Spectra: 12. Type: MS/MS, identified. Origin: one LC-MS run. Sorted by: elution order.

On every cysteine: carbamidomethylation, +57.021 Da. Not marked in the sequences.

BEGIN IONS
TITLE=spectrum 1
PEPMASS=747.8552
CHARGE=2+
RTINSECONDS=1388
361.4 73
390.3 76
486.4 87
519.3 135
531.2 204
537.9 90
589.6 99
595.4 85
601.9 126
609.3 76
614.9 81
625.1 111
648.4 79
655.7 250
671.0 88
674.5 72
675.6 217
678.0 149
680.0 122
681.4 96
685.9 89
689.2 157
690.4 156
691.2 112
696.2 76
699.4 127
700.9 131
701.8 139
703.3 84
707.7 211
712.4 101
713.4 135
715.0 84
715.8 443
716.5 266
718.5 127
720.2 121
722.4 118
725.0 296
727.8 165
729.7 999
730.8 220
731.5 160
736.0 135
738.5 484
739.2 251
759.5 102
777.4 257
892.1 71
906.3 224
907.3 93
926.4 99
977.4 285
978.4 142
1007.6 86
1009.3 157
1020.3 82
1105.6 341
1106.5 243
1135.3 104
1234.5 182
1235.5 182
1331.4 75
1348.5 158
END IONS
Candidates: {"M[Oxidation]IEQAEEEGTLTK": "99%"}
Modified residues: oxidation on M1
Calculated mass: 1493.6919 Da
Matched intensity: 28%
Bond coverage: 10 of 12
Assigned peaks: 738.5 p-H2O 2+, 1105.6 y10, 977.4 y9, 777.4 y7, 1106.5 y10 isotope, 906.3 y8, 1234.5 y11, 1348.5 b12, 978.4 y9 isotope, 519.3 y5, 907.3 y8 isotope, 648.4 y6, 390.3 b3, 1331.4 b12-NH3, 361.4 y3, 674.5 y12 2+

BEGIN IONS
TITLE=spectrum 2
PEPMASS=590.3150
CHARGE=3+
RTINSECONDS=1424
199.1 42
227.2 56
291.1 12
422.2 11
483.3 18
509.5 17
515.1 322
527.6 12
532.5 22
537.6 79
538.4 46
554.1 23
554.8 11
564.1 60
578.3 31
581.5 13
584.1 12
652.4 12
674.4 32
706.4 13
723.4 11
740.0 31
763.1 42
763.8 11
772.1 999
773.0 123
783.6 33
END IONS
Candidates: {"LIPKPAEEGQQGVMSGK": "90%"}
Modified residues: none
Calculated mass: 1767.9189 Da
Matched intensity: 76%
Bond coverage: 5 of 16
Taxon: Eubacterium limosum
Assigned peaks: 772.1 y15 2+, 515.1 y15 3+, 227.2 b2, 199.1 a2, 763.1 y15-H2O 2+, 783.6 b15 2+, 674.4 b13 2+, 578.3 y6, 740.0 b14 2+

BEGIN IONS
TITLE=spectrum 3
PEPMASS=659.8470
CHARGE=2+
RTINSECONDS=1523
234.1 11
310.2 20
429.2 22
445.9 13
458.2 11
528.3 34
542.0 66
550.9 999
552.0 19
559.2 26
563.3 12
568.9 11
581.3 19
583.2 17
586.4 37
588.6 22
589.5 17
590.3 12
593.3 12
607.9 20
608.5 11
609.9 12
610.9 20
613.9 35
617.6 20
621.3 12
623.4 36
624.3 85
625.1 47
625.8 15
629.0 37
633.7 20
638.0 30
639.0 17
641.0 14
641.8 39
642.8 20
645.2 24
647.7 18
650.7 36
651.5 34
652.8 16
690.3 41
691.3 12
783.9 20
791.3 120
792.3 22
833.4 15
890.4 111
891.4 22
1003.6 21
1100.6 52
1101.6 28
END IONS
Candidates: {"FAPIVTMTHSSK": "99%"}
Modified residues: none
Calculated mass: 1317.6751 Da
Matched intensity: 63%
Bond coverage: 8 of 11
Taxon: Eubacterium limosum
Assigned peaks: 550.9 y10 2+, 791.3 y7, 890.4 y8, 1100.6 y10, 690.3 y6, 586.4 y11 2+, 528.3 b5, 1101.6 y10 isotope, 559.2 y5, 792.3 y7 isotope, 429.2 b4, 891.4 y8 isotope, 1003.6 y9, 691.3 y6 isotope, 458.2 y4

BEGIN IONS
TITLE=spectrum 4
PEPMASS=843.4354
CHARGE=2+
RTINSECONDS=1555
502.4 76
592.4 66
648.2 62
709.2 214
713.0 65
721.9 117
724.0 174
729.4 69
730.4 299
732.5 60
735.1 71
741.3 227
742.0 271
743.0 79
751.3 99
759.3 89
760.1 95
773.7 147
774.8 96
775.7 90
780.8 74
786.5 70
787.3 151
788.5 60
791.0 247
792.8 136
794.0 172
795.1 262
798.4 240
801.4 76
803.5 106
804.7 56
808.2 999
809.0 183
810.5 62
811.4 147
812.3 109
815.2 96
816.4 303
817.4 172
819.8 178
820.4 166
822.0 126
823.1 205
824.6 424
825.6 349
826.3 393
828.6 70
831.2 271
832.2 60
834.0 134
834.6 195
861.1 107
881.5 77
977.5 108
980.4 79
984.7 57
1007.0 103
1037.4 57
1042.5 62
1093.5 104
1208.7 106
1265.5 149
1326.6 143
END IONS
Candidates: {"LIGHGDIVGDFSDGKR": "99%"}
Modified residues: none
Calculated mass: 1684.8533 Da
Matched intensity: 15%
Bond coverage: 8 of 15
Taxon: Eubacterium limosum
Assigned peaks: 730.4 y14 2+, 709.2 y6, 834.6 p-H2O 2+, 1265.5 y12, 1326.6 b13, 977.5 b10, 1208.7 y11, 1093.5 y10, 980.4 y9, 881.5 y8

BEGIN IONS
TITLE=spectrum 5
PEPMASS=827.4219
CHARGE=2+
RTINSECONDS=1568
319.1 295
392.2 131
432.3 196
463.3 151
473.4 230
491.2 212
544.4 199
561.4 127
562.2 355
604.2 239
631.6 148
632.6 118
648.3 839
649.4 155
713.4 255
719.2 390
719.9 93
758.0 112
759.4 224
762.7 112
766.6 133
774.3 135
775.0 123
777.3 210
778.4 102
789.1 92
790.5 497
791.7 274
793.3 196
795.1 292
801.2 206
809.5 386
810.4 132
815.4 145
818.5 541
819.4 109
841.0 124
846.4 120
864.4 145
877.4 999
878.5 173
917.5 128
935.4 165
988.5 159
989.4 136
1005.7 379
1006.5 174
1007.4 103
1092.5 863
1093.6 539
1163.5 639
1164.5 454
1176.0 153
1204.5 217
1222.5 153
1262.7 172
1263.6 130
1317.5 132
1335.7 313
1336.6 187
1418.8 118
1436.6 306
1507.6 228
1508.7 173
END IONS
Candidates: {"EVYVASQSAASEITAK": "99%"}
Modified residues: none
Calculated mass: 1652.8257 Da
Matched intensity: 72%
Bond coverage: 14 of 15
Taxon: Eubacterium limosum
Assigned peaks: 877.4 y9, 1092.5 y11, 648.3 y6, 1163.5 y12, 818.5 p-H2O 2+, 1093.6 y11 isotope, 790.5 y8, 1164.5 y12 isotope, 719.2 y7, 1005.7 y10, 562.2 b5, 1335.7 b13, 1436.6 b14, 319.1 y3, 791.7 y8 isotope, 713.4 y14 2+, 1507.6 b15, 759.4 b7-H2O, 1204.5 b12-H2O, 491.2 b4, 777.3 b7, 432.3 y4, 1336.6 b13 isotope, 878.5 y9 isotope, 1508.7 b15 isotope, 1262.7 y13, 935.4 b9, 988.5 b10-H2O or y10-NH3, 1222.5 b12, 864.4 b8, 1317.5 b13-H2O, 392.2 b3, 1263.6 y13 isotope, 561.4 y5, 846.4 b8-H2O, 778.4 b7 isotope

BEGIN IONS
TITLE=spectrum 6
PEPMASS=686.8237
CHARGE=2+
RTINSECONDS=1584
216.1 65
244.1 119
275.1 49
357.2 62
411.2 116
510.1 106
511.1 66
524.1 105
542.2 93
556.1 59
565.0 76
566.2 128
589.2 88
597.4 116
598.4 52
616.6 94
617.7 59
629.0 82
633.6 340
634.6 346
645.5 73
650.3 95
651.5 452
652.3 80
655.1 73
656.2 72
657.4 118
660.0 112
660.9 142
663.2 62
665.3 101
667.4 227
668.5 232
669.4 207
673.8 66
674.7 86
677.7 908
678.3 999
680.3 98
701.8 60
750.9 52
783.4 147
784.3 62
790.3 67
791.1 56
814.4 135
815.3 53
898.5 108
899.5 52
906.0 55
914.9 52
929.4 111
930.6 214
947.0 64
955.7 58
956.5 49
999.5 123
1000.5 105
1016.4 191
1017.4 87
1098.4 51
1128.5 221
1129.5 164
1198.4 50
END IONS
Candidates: {"QDISDFTYQQK": "99%"}
Modified residues: none
Calculated mass: 1371.6307 Da
Matched intensity: 32%
Bond coverage: 7 of 10
Assigned peaks: 677.7 p-H2O 2+, 667.4 y5, 1016.4 y8, 1129.5 y9, 814.4 y6, 566.2 y4, 999.5 y8-NH3, 244.1 b2, 929.4 y7, 650.3 y5-NH3, 542.2 b5-NH3, 1017.4 y8 isotope, 790.3 b7-NH3, 216.1 a2, 357.2 b3, 815.3 y6 isotope, 1098.4 b9, 1198.4 a10, 275.1 y2

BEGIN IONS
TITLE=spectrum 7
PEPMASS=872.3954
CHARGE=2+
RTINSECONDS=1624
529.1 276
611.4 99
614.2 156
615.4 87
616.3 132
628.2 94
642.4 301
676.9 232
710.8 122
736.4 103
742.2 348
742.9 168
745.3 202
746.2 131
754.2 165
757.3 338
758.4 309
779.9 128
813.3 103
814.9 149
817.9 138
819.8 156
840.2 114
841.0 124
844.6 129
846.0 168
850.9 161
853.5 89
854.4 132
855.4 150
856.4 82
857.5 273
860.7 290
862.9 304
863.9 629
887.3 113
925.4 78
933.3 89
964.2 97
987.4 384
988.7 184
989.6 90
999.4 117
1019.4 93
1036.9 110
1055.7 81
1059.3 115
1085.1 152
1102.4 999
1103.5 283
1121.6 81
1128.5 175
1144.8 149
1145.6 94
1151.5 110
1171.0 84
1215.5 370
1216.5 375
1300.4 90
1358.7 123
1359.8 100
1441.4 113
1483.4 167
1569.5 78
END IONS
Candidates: {"MEMHIDIEEGNAAGAR": "99%"}
Modified residues: none
Calculated mass: 1742.7716 Da
Matched intensity: 38%
Bond coverage: 7 of 15
Assigned peaks: 1102.4 y11, 987.4 y10, 1215.5 y12, 742.2 y14 2+, 757.3 b6, 642.4 b5, 1103.5 y11 isotope, 529.1 b4, 676.9 y13 2+ or b12-H2O 2+, 745.3 y8, 1128.5 b9, 614.2 a5, 616.3 y7, 999.4 b8, 1569.5 b15

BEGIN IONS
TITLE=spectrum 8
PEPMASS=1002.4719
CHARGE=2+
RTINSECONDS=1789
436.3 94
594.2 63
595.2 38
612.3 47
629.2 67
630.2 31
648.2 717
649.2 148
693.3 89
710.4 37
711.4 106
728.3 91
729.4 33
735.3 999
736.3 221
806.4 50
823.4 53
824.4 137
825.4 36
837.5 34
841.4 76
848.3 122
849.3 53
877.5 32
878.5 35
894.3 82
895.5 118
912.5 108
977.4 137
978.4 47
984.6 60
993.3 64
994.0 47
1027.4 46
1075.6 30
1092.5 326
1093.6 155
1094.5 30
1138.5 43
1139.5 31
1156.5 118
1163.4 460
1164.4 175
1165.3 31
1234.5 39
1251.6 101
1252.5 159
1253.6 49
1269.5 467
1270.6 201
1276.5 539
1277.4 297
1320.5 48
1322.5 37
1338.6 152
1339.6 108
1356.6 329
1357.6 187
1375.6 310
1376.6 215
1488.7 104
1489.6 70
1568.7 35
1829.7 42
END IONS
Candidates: {"TNDGQIVLADEISPDTCR": "99%"}
Modified residues: only the fixed ones
Calculated mass: 2002.9266 Da
Matched intensity: 87%
Bond coverage: 12 of 17
Taxon: Eubacterium limosum
Assigned peaks: 735.3 y6, 648.2 y5, 1276.5 y11, 1269.5 b12, 1163.4 y10, 1356.6 b13, 1092.5 y9, 1375.6 y12, 1277.4 y11 isotope, 736.3 y6 isotope, 1376.6 y12 isotope, 1270.6 b12 isotope, 1164.4 y10 isotope, 1252.5 b12-NH3, 1093.6 y9 isotope, 1338.6 b13-H2O, 649.2 y5 isotope, 824.4 b8-NH3, 977.4 y8, 848.3 y7, 1156.5 b11, 912.5 b9, 711.4 b7-NH3, 1488.7 y13, 1251.6 b12-H2O, 436.3 y3, 728.3 b7, 894.3 b9-H2O, 841.4 b8, 1489.6 y13 isotope, 629.2 b6, 849.3 y7 isotope, 823.4 b8-H2O, 1253.6 b12-NH3 isotope, 978.4 y8 isotope, 612.3 b6-NH3, 1027.4 b10, 1138.5 b11-H2O, 1829.7 b17, 710.4 b7-H2O, 825.4 b8-NH3 isotope, 1568.7 b15, 837.5 y15 2+, 729.4 b7 isotope

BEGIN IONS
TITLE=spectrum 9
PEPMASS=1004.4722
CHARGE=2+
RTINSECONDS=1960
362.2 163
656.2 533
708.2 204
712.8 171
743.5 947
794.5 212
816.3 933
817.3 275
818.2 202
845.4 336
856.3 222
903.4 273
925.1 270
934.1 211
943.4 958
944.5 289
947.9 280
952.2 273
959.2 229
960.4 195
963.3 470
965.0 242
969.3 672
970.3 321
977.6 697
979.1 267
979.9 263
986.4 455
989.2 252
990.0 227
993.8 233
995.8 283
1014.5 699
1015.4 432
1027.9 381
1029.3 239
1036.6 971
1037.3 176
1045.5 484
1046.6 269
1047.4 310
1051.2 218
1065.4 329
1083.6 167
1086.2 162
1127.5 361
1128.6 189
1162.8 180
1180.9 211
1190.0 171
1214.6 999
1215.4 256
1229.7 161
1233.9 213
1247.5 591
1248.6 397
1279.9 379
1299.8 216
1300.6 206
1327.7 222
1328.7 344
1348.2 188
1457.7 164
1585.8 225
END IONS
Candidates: {"TTGYEEISLASLSSGDYSK": "99%"}
Modified residues: none
Calculated mass: 2006.9320 Da
Matched intensity: 37%
Bond coverage: 10 of 18
Assigned peaks: 1214.6 y12, 943.4 y9, 743.5 y7, 1014.5 y10, 1247.5 b12-H2O, 656.2 y6, 1015.4 y10 isotope, 1248.6 b12-H2O isotope, 1127.5 y11, 1065.4 b10, 1047.4 b10-H2O, 944.5 y9 isotope, 903.4 y17 2+, 1585.8 y15, 1327.7 y13, 856.3 y8, 794.5 b7, 1128.6 y11 isotope

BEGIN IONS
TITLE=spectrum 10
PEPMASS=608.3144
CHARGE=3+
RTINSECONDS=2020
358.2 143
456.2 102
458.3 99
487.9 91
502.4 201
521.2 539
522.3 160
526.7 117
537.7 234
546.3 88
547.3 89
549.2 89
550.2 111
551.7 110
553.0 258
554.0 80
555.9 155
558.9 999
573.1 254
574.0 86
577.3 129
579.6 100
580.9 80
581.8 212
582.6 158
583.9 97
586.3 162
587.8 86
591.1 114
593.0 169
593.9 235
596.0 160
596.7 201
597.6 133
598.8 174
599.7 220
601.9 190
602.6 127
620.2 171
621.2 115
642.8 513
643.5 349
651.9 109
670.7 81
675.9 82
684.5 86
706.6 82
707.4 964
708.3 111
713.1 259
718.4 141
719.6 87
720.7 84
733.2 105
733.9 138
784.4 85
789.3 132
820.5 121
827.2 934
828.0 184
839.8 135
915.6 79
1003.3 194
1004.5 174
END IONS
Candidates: {"LDLNEGTM[Oxidation]ILSVYNPK": "90%"}
Modified residues: oxidation on M8
Calculated mass: 1821.9183 Da
Matched intensity: 37%
Bond coverage: 6 of 15
Assigned peaks: 558.9 b10 2+, 707.4 y6, 521.2 y4, 642.8 b12-H2O 2+, 502.4 b9 2+, 1003.3 b9, 620.2 y5, 522.3 y4 isotope, 358.2 y3, 820.5 y7, 708.3 y6 isotope, 651.9 b12 2+, 456.2 b4, 684.5 y12 2+, 915.6 y8-H2O

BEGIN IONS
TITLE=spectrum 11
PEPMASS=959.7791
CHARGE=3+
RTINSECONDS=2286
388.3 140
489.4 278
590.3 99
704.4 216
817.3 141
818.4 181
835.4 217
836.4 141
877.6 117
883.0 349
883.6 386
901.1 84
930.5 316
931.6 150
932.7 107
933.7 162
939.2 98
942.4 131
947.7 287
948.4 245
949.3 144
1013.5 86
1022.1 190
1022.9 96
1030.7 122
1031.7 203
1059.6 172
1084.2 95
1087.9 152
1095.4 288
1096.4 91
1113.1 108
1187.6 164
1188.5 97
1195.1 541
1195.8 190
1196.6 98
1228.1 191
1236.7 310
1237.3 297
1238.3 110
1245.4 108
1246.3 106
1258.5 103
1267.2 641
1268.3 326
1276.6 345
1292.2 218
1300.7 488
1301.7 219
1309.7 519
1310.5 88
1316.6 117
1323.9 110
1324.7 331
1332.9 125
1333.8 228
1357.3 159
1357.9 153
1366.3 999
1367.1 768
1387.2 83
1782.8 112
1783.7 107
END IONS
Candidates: {"VINPETYIEQETDSYMEMNTTQIK": "99%"}
Modified residues: none
Calculated mass: 2876.3096 Da
Matched intensity: 58%
Bond coverage: 14 of 23
Taxon: Eubacterium limosum
Assigned peaks: 1366.3 b23 2+, 1267.2 y21-H2O 2+, 1195.1 b20 2+, 1309.7 b22 2+, 1300.7 b22-H2O 2+, 883.0 b15-H2O 2+, 1276.6 y21 2+, 930.5 b8, 1236.7 b21-H2O 2+, 1095.4 y9, 489.4 y4, 948.4 b16-H2O 2+, 835.4 y7, 704.4 y6, 1022.1 b17 2+ or y17-H2O 2+, 818.4 y7-NH3, 1059.6 b9, 1187.6 b10, 1357.3 b23-H2O 2+, 1087.9 b18 2+, 931.6 b8 isotope, 836.4 y7 isotope, 388.3 y3, 1316.6 b11, 1782.8 b15, 1245.4 b21 2+, 1783.7 b15 isotope, 1258.5 y10, 590.3 y5, 1188.5 b10 isotope, 1096.4 y9 isotope, 901.1 y15-H2O 2+

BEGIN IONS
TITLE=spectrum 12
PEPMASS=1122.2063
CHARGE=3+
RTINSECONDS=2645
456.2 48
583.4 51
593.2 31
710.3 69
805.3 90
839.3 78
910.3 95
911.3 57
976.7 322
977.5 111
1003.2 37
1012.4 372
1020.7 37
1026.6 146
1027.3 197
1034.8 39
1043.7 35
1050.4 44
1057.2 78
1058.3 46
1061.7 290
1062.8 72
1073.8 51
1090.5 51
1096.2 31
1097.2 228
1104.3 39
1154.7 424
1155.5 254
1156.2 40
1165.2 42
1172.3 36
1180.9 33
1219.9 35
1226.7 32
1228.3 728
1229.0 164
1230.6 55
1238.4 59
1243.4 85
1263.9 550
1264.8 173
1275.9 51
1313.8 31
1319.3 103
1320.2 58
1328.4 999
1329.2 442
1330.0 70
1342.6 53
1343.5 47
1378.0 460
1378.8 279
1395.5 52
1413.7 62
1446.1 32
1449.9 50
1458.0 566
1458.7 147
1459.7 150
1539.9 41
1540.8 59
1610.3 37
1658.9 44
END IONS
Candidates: {"DTAYCVEAFDAVADEVTVDIGGIITHQVEAR": "90%"}
Modified residues: only the fixed ones
Calculated mass: 3363.5929 Da
Matched intensity: 69%
Bond coverage: 14 of 30
Taxon: Eubacterium limosum
Assigned peaks: 1328.4 y25 2+, 1228.3 y23 2+, 1458.0 y27 2+, 1263.9 y24 2+, 1378.0 y26 2+, 1154.7 y22 2+, 1012.4 y19 2+, 976.7 y18 2+, 1061.7 y20 2+, 1097.2 y21 2+, 1027.3 b19-H2O 2+, 1026.6 y28 3+, 1319.3 y25-H2O 2+, 910.3 b8, 805.3 y15 2+, 1243.4 b11, 839.3 b7, 1057.2 b9, 710.3 b6, 1413.7 b13, 911.3 b8 isotope, 1342.6 b12, 1395.5 b13-H2O, 456.2 y4-H2O, 1343.5 b12 isotope, 1058.3 b9 isotope, 1172.3 b10, 1446.1 b27 2+, 1313.8 b25 2+, 593.2 b5-H2O

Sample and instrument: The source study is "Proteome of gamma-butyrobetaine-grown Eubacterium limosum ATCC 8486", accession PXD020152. Sampled organism(s): Eubacterium limosum. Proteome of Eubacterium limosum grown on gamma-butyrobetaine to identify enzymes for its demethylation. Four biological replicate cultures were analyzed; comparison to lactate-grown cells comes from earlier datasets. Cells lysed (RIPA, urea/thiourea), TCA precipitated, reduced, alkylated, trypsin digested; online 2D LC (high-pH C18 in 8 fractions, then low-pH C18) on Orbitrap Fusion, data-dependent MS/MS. Conditions of this sample: strain: ATCC 8486; genome: CP019962.1; material: cells; treatment: gamma-butyrobetaine as growth substrate; dose: 50 mM; medium: defined anaerobic low salt medium. The digest was prepared with trypsin. MS used: Orbitrap Fusion. MS2 resolution: low (0.5 m/z tolerance).